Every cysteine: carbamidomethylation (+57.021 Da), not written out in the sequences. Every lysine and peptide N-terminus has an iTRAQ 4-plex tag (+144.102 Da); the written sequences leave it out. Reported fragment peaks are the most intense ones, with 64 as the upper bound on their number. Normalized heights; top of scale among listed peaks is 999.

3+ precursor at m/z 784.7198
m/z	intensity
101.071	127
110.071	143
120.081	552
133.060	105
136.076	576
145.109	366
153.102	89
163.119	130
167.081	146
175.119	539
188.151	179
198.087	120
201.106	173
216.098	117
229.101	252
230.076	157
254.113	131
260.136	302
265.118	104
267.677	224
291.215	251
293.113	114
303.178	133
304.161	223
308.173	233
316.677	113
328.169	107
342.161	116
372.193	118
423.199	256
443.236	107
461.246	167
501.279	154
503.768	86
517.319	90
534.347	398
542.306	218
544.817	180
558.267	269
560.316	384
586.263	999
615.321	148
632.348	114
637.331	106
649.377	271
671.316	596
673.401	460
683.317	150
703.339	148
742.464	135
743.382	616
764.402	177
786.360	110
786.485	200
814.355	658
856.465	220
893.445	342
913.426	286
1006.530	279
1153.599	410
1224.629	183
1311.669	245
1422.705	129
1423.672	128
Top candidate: N[Deamidated]YYPMVQSAFIEDDKSR
Estimated confidence: 0.99
Source protein: Epididymis-specific alpha-mannosidase (Man2b2, O54782); Species: Mus musculus; Neutral mass: 2351.138 Da; Order not fixed by the main ion series: K15-S16
Peaks accounted for:
  101.071 imm. Q
  120.081 imm. F
  136.076 imm. Y
  145.109 intact tag
  175.119 y1
  198.087 internal-QS-H2O
  201.106 internal-PM-CO
  216.098 internal-QS
  229.101 internal-PM
  260.136 b1
  267.677 y3++
  316.677 y4-NH3++
  328.169 internal-PMV
  423.199 b2
  503.768 y7++
  517.319 y3-NH3
  534.347 y3
  558.267 a3
  586.263 b3
  632.348 y4-NH3
  649.377 y4
  683.317 b4
  764.402 y5
  786.360 a5
  814.355 b5
  893.445 y6
  913.426 b6
  1006.530 y7
  1153.599 y8
  1224.629 y9
  1311.669 y10
  1422.705 y11-NH3

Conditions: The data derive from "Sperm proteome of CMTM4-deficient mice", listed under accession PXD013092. The biological material was derived from Mus musculus. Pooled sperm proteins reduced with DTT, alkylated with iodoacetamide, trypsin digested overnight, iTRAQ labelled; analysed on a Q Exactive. The sample: material: sperm; itraq mix: Cmtm4 knockout and wild type. Protein cleavage by trypsin. The measurements were made on Q Exactive.